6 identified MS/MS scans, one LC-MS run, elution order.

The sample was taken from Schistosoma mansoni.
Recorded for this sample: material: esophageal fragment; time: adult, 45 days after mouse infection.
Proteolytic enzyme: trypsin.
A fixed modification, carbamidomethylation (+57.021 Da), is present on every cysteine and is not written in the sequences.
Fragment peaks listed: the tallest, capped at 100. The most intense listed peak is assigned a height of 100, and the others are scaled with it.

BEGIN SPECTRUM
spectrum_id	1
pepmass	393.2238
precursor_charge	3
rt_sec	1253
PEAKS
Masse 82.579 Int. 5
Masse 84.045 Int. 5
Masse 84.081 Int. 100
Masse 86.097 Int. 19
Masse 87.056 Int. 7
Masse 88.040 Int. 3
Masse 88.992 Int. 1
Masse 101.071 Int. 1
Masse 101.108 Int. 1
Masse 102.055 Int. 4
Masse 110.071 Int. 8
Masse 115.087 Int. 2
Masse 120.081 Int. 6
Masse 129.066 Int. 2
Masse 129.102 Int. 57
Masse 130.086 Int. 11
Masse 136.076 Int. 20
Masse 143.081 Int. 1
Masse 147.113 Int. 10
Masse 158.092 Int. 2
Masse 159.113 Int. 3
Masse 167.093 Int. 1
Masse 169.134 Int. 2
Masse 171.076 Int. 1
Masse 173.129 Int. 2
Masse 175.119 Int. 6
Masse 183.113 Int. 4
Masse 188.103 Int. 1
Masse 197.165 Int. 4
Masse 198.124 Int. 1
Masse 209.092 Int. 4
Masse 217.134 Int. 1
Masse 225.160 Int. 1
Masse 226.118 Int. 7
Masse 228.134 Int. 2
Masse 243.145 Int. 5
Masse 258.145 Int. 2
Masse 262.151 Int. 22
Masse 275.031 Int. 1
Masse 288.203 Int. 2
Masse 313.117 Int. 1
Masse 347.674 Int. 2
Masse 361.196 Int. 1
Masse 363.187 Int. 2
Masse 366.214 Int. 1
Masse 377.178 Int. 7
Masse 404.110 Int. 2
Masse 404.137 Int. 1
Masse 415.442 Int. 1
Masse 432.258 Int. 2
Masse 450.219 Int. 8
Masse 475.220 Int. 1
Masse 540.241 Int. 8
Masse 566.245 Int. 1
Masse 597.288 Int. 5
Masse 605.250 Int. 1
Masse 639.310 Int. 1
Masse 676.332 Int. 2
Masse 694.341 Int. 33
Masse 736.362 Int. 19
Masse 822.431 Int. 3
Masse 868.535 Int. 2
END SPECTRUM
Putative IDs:
- KLNKPFSSEK: confident
Precursor mass error: -0.6 ppm; Intensity explained: 63%
Matched peaks:
84.045,immonium E-H2O
84.081,immonium K-NH3
86.097,immonium L/I
87.056,immonium N
101.108,a1+
102.055,immonium E
120.081,immonium F
129.102,y1-H2O+
130.086,y1-NH3+
147.113,y1+
225.160,b2-NH3+
258.145,y2-H2O+
347.674,y6++
363.187,y3+
450.219,y4+
597.288,y5+
676.332,y6-H2O+
694.341,y6+
822.431,y7+

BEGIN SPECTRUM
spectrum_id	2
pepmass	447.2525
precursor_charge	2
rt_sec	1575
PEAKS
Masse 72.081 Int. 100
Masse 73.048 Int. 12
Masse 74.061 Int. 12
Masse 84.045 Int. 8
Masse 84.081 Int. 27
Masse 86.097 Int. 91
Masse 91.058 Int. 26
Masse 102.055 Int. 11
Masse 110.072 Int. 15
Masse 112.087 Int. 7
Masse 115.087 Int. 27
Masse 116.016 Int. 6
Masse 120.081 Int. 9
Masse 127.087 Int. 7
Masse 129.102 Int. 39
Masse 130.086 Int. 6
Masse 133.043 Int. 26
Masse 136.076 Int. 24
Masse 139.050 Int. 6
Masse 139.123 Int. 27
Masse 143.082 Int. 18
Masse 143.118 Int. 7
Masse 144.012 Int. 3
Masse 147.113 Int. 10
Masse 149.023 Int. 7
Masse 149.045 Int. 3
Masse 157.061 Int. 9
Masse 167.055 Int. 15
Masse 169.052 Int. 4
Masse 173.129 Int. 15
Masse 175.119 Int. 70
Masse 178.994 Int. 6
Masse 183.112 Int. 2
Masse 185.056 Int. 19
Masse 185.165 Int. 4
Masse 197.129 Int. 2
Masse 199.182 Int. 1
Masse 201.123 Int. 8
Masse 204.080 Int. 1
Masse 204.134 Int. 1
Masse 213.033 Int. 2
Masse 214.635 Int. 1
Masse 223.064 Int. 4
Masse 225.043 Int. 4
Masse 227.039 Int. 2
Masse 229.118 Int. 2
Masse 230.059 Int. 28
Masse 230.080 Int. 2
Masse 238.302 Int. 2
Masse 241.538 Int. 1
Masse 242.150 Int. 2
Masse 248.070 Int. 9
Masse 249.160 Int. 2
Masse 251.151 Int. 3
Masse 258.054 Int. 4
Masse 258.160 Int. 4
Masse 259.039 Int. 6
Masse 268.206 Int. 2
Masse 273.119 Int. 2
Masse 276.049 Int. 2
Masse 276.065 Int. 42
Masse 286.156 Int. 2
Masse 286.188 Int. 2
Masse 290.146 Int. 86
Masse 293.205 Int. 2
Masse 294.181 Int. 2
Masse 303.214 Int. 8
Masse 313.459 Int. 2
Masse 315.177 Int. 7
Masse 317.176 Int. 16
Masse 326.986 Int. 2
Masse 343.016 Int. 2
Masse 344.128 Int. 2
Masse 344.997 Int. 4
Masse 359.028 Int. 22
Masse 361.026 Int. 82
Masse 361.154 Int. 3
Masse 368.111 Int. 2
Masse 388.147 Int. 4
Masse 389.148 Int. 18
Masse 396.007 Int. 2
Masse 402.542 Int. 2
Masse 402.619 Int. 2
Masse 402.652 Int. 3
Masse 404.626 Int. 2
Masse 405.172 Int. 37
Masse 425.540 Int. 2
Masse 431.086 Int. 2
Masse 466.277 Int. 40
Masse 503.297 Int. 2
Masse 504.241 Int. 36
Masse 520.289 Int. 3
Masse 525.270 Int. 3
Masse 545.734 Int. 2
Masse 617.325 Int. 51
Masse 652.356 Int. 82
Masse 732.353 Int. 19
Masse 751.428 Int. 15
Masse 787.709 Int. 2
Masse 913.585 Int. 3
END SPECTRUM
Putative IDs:
- AAVWYKR: confident
Precursor mass error: -1.6 ppm; Intensity explained: 30%
Matched peaks:
72.081,immonium V
84.081,immonium K-NH3
112.087,immonium R-NH3
115.087,a2+
136.076,immonium Y
143.082,b2+
175.119,y1+
242.150,b3+
286.188,y2-NH3+
303.214,y2+
466.277,y3+
652.356,y4+
751.428,y5+

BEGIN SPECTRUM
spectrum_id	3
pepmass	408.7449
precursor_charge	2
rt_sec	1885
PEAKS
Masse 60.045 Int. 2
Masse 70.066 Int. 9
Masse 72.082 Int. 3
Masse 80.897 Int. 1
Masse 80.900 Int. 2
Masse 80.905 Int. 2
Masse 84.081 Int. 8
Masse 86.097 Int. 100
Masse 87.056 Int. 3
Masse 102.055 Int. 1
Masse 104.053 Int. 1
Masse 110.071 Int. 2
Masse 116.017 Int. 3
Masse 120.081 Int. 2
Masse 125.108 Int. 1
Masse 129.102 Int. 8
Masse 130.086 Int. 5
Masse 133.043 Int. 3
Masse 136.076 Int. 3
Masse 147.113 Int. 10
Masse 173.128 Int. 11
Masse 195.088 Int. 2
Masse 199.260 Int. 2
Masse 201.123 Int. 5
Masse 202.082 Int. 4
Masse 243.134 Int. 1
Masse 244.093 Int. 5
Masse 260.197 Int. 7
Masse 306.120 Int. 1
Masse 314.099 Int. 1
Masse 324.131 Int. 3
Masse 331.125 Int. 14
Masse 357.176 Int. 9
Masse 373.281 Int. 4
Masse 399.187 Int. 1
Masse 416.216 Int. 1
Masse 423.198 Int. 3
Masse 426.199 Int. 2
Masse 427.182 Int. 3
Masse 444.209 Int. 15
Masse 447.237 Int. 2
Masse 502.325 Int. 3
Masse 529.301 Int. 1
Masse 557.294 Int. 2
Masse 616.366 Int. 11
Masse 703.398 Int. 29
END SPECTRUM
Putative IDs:
- LSNELIK: confident
Precursor mass error: -0.0 ppm; Intensity explained: 85%
Matched peaks:
60.045,immonium S
84.081,immonium K-NH3
86.097,immonium L/I
87.056,immonium N
102.055,immonium E
129.102,y1-H2O+
130.086,y1-NH3+
147.113,y1+
173.128,a2+
201.123,b2+
202.082,internal SN
243.134,internal EL
244.093,internal NE
260.197,y2+
331.125,internal SNE
357.176,internal NEL
373.281,y3+
416.216,a4+
426.199,b4-H2O+
427.182,b4-NH3+
444.209,b4+
502.325,y4+
529.301,a5+
557.294,b5+
616.366,y5+
703.398,y6+

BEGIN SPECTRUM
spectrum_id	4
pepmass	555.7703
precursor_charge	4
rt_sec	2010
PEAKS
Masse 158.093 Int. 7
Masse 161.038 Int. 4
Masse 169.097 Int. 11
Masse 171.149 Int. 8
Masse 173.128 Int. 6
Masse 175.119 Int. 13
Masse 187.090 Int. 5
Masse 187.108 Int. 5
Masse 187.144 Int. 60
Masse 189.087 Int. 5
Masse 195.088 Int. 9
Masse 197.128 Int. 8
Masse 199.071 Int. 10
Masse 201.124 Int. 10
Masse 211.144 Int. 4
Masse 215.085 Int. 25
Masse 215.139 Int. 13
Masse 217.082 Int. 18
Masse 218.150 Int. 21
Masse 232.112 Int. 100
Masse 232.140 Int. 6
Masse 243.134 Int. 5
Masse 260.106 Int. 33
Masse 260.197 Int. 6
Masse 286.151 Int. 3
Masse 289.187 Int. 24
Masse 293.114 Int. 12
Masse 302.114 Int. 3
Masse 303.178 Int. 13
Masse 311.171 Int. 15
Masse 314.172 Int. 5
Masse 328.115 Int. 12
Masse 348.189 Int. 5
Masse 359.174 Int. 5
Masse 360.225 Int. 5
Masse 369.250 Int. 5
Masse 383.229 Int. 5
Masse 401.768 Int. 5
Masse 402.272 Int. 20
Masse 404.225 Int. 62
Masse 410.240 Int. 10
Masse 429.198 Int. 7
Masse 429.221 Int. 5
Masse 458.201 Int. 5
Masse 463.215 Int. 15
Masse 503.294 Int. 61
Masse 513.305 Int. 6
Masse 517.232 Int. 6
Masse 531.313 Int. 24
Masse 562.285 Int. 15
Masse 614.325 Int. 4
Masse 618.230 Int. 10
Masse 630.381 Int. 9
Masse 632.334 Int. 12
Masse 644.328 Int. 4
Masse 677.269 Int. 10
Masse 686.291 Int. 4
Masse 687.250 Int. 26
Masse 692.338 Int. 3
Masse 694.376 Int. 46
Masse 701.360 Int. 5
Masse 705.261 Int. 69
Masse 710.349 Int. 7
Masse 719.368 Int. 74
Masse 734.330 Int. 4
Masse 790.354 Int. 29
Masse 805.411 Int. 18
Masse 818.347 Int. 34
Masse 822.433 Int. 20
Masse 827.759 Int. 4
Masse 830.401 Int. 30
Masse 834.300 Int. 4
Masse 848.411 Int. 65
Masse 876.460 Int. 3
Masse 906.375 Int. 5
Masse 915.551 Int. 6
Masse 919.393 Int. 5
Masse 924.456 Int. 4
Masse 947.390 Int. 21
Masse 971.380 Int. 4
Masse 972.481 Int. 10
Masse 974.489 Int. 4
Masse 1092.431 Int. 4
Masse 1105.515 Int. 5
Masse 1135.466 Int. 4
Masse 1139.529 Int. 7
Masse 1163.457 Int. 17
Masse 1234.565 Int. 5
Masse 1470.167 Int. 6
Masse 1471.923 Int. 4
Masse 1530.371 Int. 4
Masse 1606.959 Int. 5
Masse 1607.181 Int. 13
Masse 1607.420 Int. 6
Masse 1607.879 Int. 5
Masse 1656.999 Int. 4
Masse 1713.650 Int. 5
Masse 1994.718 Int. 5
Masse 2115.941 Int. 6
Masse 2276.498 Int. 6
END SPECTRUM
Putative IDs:
- CVVDETHKVNSEQYELAAK: probable
Precursor mass error: -0.3 ppm; Intensity explained: 23%
Matched peaks:
201.124,y2-NH3+
218.150,y2+
232.112,a2+
260.106,b2+
289.187,y3+
314.172,internal VVD
359.174,b3+
402.272,y4+
513.305,y5-H2O+
531.313,y5+
694.376,y6+
805.411,y7-NH3+
822.433,y7+
Probable second peptide in the scan: GRDECSIESEVTAGR, charge 3, m/z 555.92; its peaks: y1+ 175.119, y2+ 232.140, y3+ 303.178, y4+ 404.225, b4+ 458.201, y5+ 503.294, b5+ 618.230, y6+ 632.334, b6+ 705.261, y7+ 719.368, b7+ 818.347, y8+ 848.411, b8+ 947.390, b10+ 1163.457

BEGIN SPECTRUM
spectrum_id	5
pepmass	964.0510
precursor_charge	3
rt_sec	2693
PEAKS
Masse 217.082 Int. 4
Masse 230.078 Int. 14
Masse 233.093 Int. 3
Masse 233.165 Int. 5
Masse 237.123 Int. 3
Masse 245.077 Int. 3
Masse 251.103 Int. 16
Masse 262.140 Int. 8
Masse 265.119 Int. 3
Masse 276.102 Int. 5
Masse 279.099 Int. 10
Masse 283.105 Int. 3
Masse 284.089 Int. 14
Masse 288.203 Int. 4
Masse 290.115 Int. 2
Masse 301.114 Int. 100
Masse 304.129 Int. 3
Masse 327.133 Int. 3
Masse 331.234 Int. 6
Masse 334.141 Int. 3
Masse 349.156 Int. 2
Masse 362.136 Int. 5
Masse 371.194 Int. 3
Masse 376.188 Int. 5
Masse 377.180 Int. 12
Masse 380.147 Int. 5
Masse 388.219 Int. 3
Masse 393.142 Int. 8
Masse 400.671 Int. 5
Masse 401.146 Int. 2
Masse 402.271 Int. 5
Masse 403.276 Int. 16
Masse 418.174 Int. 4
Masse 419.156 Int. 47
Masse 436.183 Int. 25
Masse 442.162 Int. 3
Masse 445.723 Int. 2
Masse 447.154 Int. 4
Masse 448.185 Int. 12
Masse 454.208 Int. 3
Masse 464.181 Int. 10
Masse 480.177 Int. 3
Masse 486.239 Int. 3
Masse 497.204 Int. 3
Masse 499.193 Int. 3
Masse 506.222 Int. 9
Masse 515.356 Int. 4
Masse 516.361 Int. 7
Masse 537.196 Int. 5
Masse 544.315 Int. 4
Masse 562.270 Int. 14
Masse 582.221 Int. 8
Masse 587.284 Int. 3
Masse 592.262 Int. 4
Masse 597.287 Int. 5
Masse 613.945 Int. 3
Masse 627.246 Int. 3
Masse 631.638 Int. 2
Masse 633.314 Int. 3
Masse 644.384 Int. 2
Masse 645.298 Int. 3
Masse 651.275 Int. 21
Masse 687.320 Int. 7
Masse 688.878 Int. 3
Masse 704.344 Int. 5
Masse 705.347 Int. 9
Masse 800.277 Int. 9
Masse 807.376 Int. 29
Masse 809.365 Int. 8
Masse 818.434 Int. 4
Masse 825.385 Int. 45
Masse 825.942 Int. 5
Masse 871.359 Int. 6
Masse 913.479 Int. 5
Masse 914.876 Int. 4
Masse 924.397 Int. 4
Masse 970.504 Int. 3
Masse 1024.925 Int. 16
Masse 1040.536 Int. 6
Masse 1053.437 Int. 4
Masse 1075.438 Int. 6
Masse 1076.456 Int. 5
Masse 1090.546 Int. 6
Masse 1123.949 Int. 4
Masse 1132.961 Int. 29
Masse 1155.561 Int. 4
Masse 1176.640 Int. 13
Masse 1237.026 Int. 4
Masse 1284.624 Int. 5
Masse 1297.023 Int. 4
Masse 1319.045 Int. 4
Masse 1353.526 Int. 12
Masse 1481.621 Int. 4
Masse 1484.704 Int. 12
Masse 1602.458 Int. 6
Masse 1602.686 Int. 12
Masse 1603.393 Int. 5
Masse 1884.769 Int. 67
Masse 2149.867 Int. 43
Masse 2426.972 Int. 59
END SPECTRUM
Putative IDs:
- ANDYYDTYGSYSSGNYEDYRESDR: probable
Precursor mass error: +1.3 ppm; Intensity explained: 42%
Matched peaks:
283.105,b3-H2O+
284.089,b3-NH3+
301.114,b3+
362.136,internal YDT-H2O
377.180,y3+
380.147,internal YDT
393.142,internal NDY
436.183,a4+
442.162,internal DYY
447.154,b4-NH3+
464.181,b4+
506.222,y4+
627.246,b5+
645.298,y5-NH3+
807.376,y6-H2O+
825.385,y6+
1123.949,y19-NH3++
1884.769,y16+
2426.972,y20+

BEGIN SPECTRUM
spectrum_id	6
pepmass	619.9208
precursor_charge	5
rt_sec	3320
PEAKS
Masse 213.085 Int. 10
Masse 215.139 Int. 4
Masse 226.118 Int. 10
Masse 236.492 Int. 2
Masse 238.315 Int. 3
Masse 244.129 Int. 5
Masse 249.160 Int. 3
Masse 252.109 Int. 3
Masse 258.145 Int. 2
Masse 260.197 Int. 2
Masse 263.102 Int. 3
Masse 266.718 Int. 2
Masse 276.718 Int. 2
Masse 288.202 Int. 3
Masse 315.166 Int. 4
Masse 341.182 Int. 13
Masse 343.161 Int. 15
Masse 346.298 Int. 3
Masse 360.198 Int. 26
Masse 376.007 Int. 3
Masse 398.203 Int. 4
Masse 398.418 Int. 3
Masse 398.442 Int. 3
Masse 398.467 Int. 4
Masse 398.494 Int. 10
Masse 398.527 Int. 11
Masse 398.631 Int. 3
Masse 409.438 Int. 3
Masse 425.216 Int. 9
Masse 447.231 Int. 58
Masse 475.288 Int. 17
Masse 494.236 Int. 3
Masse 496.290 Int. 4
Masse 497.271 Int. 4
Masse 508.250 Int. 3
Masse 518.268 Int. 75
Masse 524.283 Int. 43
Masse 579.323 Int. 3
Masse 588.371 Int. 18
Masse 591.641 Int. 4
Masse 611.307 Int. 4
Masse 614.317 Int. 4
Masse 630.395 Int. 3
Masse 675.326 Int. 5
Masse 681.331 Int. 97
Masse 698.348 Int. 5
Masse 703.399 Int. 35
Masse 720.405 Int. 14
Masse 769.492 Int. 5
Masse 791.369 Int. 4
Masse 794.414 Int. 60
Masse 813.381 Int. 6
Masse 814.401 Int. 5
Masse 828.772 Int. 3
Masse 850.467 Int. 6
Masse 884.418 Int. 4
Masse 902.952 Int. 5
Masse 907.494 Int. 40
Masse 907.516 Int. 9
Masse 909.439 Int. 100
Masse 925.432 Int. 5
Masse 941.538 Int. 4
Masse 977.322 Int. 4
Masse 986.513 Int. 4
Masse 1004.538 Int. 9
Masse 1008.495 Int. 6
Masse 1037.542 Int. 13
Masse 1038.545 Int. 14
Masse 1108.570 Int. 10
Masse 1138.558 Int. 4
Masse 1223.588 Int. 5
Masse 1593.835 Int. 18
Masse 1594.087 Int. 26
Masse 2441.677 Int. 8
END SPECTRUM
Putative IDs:
- AIPDKGVNSIINHELAEADAKDLYASGAGR: probable
Precursor mass error: -0.2 ppm; Intensity explained: 53%
Matched peaks:
213.085,internal PD
244.129,internal DK
252.109,internal NH
315.166,internal NSI
341.182,internal PDK
360.198,y4+
398.203,internal PDKG
447.231,y5+
494.236,internal INHE
497.271,internal PDKGV
518.268,y6+
681.331,y7+
794.414,y8+
909.439,y9+
1037.542,y10+
1038.545,y10+ iso1
1108.570,y11+